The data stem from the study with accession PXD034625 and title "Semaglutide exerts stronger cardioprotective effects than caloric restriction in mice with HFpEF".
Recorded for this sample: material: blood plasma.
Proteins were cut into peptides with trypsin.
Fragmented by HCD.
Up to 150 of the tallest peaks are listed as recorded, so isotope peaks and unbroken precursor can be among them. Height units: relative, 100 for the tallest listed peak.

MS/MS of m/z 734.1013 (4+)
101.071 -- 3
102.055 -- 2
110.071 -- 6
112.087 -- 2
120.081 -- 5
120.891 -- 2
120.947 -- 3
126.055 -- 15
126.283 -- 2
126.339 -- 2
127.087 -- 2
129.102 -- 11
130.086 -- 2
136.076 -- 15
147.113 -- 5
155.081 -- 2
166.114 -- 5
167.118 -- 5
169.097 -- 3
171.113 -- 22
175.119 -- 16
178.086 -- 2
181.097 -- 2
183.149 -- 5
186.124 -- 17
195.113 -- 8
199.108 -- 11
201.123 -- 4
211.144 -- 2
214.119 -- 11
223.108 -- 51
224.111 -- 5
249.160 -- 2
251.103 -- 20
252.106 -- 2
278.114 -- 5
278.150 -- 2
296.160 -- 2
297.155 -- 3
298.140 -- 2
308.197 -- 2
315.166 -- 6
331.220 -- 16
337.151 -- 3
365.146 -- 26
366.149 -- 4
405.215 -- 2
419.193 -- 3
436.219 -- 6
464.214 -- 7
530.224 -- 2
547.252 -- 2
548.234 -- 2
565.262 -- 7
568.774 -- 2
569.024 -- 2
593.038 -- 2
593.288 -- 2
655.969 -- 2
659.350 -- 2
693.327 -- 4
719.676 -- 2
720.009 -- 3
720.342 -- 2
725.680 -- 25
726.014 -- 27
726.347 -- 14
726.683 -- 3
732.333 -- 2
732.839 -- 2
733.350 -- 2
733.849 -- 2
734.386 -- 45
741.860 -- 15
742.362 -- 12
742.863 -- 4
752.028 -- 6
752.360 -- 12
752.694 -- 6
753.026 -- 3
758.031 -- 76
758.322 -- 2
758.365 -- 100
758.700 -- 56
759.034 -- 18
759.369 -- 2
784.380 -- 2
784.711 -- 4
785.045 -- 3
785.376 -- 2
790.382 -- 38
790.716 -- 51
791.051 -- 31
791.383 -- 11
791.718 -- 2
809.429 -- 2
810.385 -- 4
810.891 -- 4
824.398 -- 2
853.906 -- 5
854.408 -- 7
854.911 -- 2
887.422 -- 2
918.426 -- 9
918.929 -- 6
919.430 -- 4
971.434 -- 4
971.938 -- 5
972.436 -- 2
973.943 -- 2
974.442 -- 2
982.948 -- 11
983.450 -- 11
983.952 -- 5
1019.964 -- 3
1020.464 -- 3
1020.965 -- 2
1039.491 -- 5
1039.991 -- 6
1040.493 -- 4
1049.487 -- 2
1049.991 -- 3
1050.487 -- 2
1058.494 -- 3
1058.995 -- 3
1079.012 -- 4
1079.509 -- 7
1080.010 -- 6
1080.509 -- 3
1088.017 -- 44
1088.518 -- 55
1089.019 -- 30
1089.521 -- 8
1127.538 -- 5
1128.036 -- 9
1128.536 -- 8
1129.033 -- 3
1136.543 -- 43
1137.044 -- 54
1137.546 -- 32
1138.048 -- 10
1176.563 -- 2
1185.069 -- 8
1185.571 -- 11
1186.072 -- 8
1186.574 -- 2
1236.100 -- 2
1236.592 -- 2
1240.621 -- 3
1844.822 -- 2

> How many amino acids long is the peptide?
Length: 24 residues.

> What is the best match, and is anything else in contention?
SYNVTPPPIEESHPYFHEIYSDRR
ID confidence: 0.99
Also possible: nothing close

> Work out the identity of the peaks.
758.365: y18^3 iso1 | 758.031: y18^3 | 758.700: y18^3 iso2 | 1088.518: y17^2 iso1 | 1137.044: y18^2 iso1 | 223.108: a2 | 790.716: y19^3 iso1 | 1088.017: y17^2 | 1136.543: y18^2 | 790.382: y19^3 | 1137.546: y18^2 iso2 | 791.051: y19^3 iso2 | 1089.019: y17^2 iso2 | 726.014: y17^3 iso1 | 365.146: b3 | 725.680: y17^3 | 171.113: TP-CO internal | 251.103: b2 | 759.034: y18^3 iso3 | 186.124: NV-CO internal | 331.220: y2 | 175.119: y1 | 136.076: imm(Y) | 741.860: y11^2 | 726.347: y17^3 iso2 | 742.362: y11^2 iso1 | 214.119: NV internal | 1185.571: y19^2 iso1 | 983.450: y15^2 iso1 | 199.108: TP internal | 982.948: y15^2 | 791.383: y19^3 iso3 | 1138.048: y18^2 iso3 | 1128.036: y18-NH3^2 | 918.426: y14^2 | 1128.536: y18-NH3^2 iso1 | 1185.069: y19^2 | 195.113: PP internal | 1089.521: y17^2 iso3 | 1186.072: y19^2 iso2 | 565.262: b5 | 1079.509: y17-NH3^2 | 854.408: y13^2 iso1 | 464.214: b4 | 315.166: NVT internal | 110.071: imm(H) | 1039.991: y16^2 iso1 | 436.219: a4 | 918.929: y14^2 iso1 | 1080.010: y17-NH3^2 iso1 | 183.149: PI-CO internal | 983.952: y15^2 iso2 | 1127.538: y18-H2O^2 | 278.114: YN internal | 166.114: y2^2 | 853.906: y13^2 | 120.081: imm(F) | 1039.491: y16^2 | 224.111: a2 iso1 | 167.118: PP-CO internal | 366.149: b3 iso1 | 693.327: y10^2 | 1079.012: y17-H2O^2 | 1040.493: y16^2 iso2 | 201.123: VT internal | 810.385: y12^2 | 742.863: y11^2 iso2 | 919.430: y14^2 iso2 | 810.891: y12^2 iso1 | 337.151: a3 | 726.683: y17^3 iso3 | 1058.494: y8-NH3 | 297.155: NVT-H2O internal | 1080.509: y17-NH3^2 iso2 | 1129.033: y18-NH3^2 iso2 | 548.234: b5-NH3 | 974.442: y15-H2O^2 iso1 | 1186.574: y19^2 iso3 | 973.943: y15-H2O^2 | 547.252: b5-H2O | 278.150: TPP-H2O internal | 405.215: y6^2 | 1176.563: y19-NH3^2 | 809.429: y6 | 211.144: PI internal | 102.055: imm(E) | 181.097: TP-H2O internal | 252.106: b2 iso1 | 296.160: TPP internal | 308.197: PPI internal | 854.911: y13^2 iso2 | 112.087: imm(R-NH3)

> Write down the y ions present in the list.
y1, y2, y6, y10, y11, y12, y13, y14, y15, y16, y17, y18 and y19.